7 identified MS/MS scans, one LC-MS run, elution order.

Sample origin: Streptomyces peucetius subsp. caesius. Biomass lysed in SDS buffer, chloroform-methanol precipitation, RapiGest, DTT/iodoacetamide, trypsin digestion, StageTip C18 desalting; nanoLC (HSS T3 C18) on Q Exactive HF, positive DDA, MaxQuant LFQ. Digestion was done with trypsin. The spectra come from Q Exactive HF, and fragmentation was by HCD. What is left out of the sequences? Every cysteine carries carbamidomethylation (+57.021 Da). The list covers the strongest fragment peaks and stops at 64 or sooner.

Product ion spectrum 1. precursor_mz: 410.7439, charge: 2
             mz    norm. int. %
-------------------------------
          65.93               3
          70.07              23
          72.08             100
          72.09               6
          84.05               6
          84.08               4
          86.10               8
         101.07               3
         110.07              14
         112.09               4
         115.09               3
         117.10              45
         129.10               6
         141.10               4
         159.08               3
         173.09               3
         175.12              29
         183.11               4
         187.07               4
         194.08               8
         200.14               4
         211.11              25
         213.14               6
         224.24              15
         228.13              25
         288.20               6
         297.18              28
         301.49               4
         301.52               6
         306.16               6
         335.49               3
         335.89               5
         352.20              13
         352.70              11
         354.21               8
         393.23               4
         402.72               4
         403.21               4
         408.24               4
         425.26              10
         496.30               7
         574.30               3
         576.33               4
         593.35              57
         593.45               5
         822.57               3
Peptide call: VQPAHLR 99%
Calculated monoisotopic mass: 819.4715 Da | Precursor error: +2.1 ppm | Share of listed intensity explained: 68% | Species: Streptomyces peucetius
Annotated peaks: 70.07 = imm(P) | 72.08 = imm(V) | 84.05 = imm(Q-NH3) | 86.10 = imm(L/I) | 101.07 = imm(Q) | 110.07 = imm(H) | 112.09 = imm(R-NH3) | 175.12 = y_1 | 200.14 = a_2 | 211.11 = b_2-NH3 | 228.13 = b_2 | 288.20 = y_2 | 297.18 = y_5(2+) | 306.16 = internal PAH | 352.70 = y_6-NH3(2+) | 408.24 = y_3-NH3 | 425.26 = y_3 | 496.30 = y_4 | 576.33 = y_5-NH3 | 593.35 = y_5

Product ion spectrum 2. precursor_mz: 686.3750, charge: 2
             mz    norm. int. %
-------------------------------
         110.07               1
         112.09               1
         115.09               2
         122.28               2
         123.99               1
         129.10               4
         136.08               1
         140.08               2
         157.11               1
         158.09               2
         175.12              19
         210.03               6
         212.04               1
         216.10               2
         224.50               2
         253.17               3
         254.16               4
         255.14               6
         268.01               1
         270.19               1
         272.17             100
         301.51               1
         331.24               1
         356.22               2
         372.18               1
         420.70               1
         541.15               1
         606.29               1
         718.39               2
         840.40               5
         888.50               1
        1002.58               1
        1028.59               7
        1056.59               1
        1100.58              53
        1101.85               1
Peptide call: LRVYGEVAPDPR 90%
Calculated monoisotopic mass: 1370.7306 Da | Precursor error: +3.5 ppm | Share of listed intensity explained: 80%
Annotated peaks: 112.09 = imm(R-NH3) | 136.08 = imm(Y) | 157.11 = y_1-H2O | 158.09 = y_1-NH3 | 175.12 = y_1 | 253.17 = b_2-NH3 | 254.16 = y_2-H2O | 255.14 = y_2-NH3 | 270.19 = b_2 | 272.17 = y_2 | 718.39 = b_6 | 888.50 = b_8 | 1100.58 = b_10

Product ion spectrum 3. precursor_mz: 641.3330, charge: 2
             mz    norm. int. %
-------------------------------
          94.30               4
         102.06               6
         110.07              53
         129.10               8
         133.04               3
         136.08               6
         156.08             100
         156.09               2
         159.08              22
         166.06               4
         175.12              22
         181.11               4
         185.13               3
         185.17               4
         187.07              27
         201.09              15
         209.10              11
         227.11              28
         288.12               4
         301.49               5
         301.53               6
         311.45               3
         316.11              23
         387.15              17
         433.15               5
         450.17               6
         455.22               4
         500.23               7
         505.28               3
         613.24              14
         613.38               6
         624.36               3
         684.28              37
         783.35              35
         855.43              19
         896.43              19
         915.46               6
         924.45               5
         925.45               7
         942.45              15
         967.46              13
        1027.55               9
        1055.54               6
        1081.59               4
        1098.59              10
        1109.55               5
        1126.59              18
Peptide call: QGARDVIDSIAH 90%
Calculated monoisotopic mass: 1280.6473 Da | Precursor error: +3.2 ppm | Share of listed intensity explained: 46% | Species: Streptomyces peucetius
Annotated peaks: 110.07 = imm(H) | 156.08 = y_1 | 185.13 = internal IA | 209.10 = y_2-H2O | 227.11 = y_2 | 855.43 = b_8 | 924.45 = b_9-H2O | 925.45 = b_9-NH3 | 942.45 = b_9 | 1027.55 = a_10 | 1055.54 = b_10 | 1098.59 = a_11 | 1109.55 = b_11-NH3 | 1126.59 = b_11
Likely also present: DAEALVAYCDR, charge 2, m/z 641.79; its peaks: 175.12 = y_1 | 187.07 = b_2 | 316.11 = b_3 | 387.15 = b_4 | 450.17 = y_3 | 500.23 = b_5 | 613.24 = y_4 | 684.28 = y_5 | 783.35 = y_6 | 896.43 = y_7 | 967.46 = y_8

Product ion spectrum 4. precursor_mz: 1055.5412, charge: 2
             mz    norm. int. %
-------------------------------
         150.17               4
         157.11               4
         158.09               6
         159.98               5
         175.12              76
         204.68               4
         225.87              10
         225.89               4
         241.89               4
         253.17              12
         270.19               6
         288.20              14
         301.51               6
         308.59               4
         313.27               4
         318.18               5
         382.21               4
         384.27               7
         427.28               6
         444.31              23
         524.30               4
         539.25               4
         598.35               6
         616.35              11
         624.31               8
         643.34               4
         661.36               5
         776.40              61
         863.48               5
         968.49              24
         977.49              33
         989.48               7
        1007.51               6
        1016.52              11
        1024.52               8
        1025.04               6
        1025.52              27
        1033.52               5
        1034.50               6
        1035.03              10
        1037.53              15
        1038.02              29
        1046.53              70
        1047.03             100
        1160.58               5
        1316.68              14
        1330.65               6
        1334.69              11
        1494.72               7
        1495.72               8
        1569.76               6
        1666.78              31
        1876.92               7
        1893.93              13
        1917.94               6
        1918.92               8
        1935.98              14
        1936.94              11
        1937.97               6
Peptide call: IREYVDVNFQTEGDLRR 90%
Calculated monoisotopic mass: 2109.0603 Da | Precursor error: +3.6 ppm | Share of listed intensity explained: 63% | Species: Streptomyces peucetius
Annotated peaks: 157.11 = y_1-H2O | 158.09 = y_1-NH3 | 175.12 = y_1 | 253.17 = b_2-NH3 | 270.19 = b_2 | 382.21 = b_3-NH3 | 427.28 = y_3-NH3 | 444.31 = y_3 | 598.35 = y_5-H2O | 616.35 = y_5 | 624.31 = b_10-NH3(2+) | 661.36 = b_5 | 776.40 = b_6 | 968.49 = b_16(2+) | 1046.53 = prec-H2O(2+) | 1047.03 = prec-NH3(2+) | 1316.68 = y_11-H2O | 1334.69 = y_11 | 1494.72 = b_12 | 1495.72 = b_12 iso1 | 1666.78 = b_14 | 1917.94 = b_16-H2O | 1918.92 = b_16-NH3 | 1935.98 = b_16

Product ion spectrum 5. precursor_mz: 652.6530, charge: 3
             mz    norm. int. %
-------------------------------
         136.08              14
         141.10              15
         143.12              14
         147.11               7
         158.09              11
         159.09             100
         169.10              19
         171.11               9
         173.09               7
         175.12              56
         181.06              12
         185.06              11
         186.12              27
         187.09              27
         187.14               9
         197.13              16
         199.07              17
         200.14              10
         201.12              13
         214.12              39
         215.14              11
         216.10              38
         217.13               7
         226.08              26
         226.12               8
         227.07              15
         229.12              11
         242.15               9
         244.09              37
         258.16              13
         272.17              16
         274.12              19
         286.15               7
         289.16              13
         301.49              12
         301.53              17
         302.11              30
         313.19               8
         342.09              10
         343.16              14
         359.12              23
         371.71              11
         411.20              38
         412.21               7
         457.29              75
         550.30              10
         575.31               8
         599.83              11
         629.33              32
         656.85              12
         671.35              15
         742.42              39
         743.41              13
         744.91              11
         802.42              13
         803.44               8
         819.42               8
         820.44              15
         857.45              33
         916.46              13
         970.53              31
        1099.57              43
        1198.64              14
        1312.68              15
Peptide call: NEDWVNVELDLGDGPKR 99%
Calculated monoisotopic mass: 1954.9385 Da | Precursor error: -0.7 ppm | Share of listed intensity explained: 67% | Species: Streptomyces peucetius
Annotated peaks: 143.12 = internal LG-CO | 158.09 = y_1-NH3 | 159.09 = imm(W) | 171.11 = internal LG | 175.12 = y_1 | 186.12 = internal VN-CO | 201.12 = internal VE-CO | 214.12 = internal VN | 216.10 = a_2 | 226.08 = b_2-H2O | 227.07 = b_2-NH3 | 229.12 = internal VE | 244.09 = b_2 | 258.16 = internal WV-CO | 274.12 = internal DW-CO | 286.15 = internal WV | 302.11 = internal DW | 313.19 = internal VNV | 342.09 = b_3-NH3 | 343.16 = internal NVE | 359.12 = b_3 | 371.71 = y_7(2+) | 457.29 = y_4 | 599.83 = y_11(2+) | 629.33 = y_6 | 656.85 = y_12(2+) | 742.42 = y_7 | 857.45 = y_8 | 970.53 = y_9 | 1099.57 = y_10 | 1198.64 = y_11 | 1312.68 = y_12

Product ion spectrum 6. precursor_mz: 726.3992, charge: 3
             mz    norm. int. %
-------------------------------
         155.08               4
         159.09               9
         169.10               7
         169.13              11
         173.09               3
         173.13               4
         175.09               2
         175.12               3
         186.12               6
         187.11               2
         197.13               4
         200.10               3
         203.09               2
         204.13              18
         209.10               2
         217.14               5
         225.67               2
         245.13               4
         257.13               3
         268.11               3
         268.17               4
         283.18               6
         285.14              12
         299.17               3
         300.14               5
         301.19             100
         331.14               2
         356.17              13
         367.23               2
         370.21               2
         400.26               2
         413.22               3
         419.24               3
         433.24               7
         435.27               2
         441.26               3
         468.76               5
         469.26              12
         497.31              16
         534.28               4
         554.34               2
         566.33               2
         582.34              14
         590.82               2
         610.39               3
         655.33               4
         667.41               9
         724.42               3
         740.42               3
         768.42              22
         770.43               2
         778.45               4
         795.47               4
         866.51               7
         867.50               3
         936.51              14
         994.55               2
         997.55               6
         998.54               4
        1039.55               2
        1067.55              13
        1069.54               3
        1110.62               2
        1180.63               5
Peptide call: FHAIIWPAMLMAQGLPVPGK 99%
Calculated monoisotopic mass: 2176.1689 Da | Precursor error: +3.1 ppm | Share of listed intensity explained: 91% | Species: Streptomyces peucetius
Annotated peaks: 155.08 = internal PG | 159.09 = imm(W) | 169.10 = internal PA | 169.13 = internal PV-CO | 175.09 = internal AM-CO | 186.12 = y_2-H2O | 187.11 = y_2-NH3 | 197.13 = internal PV | 200.10 = internal AQ | 203.09 = internal AM | 204.13 = y_2 | 209.10 = internal HA | 217.14 = internal ML-CO | 245.13 = internal ML | 257.13 = internal AQG | 268.17 = internal GLP | 283.18 = y_3-H2O | 285.14 = b_2 | 299.17 = internal QGL | 300.14 = internal PAM | 301.19 = y_3 | 331.14 = internal MAQ | 356.17 = b_3 | 367.23 = internal GLPV | 370.21 = internal AQGL | 400.26 = y_4 | 413.22 = internal PAML | 433.24 = b_7(2+) | 435.27 = internal HAII | 441.26 = a_4 | 468.76 = b_8(2+) | 469.26 = b_4 | 497.31 = y_5 | 534.28 = b_9(2+) | 554.34 = a_5 | 582.34 = b_5 | 590.82 = b_10(2+) | 610.39 = y_6 | 667.41 = y_7 | 740.42 = a_6 | 768.42 = b_6 | 778.45 = y_8-NH3 | 795.47 = y_8 | 866.51 = y_9 | 936.51 = b_8 | 997.55 = y_10 | 1039.55 = a_9 | 1067.55 = b_9 | 1110.62 = y_11 | 1180.63 = b_10

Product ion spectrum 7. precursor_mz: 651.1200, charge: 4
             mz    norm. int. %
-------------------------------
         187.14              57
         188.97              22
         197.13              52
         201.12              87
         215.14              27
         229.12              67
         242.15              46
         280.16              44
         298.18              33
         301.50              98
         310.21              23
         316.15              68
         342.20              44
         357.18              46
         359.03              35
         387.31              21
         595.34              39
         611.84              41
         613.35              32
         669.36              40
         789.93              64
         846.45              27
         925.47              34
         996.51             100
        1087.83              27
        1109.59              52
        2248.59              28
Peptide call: TVDLIAPVTIGALDLIASGRTEFTK 90%
Calculated monoisotopic mass: 2600.4425 Da | Precursor error: +3.2 ppm | Share of listed intensity explained: 78%
Annotated peaks: 187.14 = internal TI-CO | 197.13 = internal PV | 201.12 = b_2 | 215.14 = internal TI | 229.12 = internal DL | 242.15 = internal IGA | 280.16 = internal PVT-H2O | 298.18 = internal PVT | 316.15 = b_3 | 342.20 = internal DLI | 357.18 = internal GALD | 595.34 = b_6-H2O | 611.84 = y_11(2+) | 613.35 = b_6 | 669.36 = y_12(2+) | 789.93 = y_15(2+) | 925.47 = y_8 | 996.51 = y_9 | 1109.59 = y_10